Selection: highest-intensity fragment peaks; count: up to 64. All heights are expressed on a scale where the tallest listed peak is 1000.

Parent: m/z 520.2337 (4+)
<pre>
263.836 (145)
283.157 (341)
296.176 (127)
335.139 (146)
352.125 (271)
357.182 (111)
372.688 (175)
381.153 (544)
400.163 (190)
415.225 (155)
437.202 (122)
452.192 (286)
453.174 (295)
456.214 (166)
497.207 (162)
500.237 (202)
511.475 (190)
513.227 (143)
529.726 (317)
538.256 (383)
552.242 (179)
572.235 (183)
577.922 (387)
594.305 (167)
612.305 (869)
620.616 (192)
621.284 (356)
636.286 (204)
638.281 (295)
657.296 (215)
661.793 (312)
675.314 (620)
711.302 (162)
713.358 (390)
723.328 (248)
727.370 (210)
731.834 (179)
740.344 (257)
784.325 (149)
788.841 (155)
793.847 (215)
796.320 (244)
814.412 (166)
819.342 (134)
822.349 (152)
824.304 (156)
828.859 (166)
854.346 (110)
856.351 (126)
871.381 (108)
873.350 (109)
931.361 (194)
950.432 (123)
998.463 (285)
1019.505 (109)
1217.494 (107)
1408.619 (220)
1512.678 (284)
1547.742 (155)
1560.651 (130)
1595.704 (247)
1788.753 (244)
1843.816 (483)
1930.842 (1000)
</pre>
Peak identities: 381.153 [internal AGHD], 400.163 [internal HFD], 453.174 [internal HDAE], 456.214 [y7^2], 538.256 [y4], 577.922 [y15^3], 620.616 [y17^3], 657.296 [y5-H2O], 675.314 [y5], 731.834 [y13-NH3^2], 740.344 [y13^2], 788.841 [y14-H2O^2], 856.351 [b9], 998.463 [y8], 1408.619 [y12], 1788.753 [y16], 1930.842 [y18]
Leading candidate: FAAGHDAEGSHSHVHFDEK
Confidence: secure
Modifications: none; Molecular formula: C90H124N28O30; Precursor error: +0.9 ppm; Intensity explained: 35%; Bond coverage: 11 of 18; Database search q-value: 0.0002; Protein match: Adipose-secreted signaling protein (ADISSP, Q9GZN8); Residues: 17-35; Organism: Homo sapiens; Observed mass: 2076.906 Da

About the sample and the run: Species: Homo sapiens. Tissue ground in liquid nitrogen, lysed in Triton X-100 buffer with protease inhibitors, acetone precipitated, trypsin digested, reduced and alkylated, desalted on Strata X SPE; Khib peptide enrichment for the modification analysis; timsTOF Pro LC-MS/MS. The sample was digested using trypsin. Instrument | timsTOF Pro. Peaks come from MaxQuant's processed lists, in which most multiply charged fragments are given as 1+.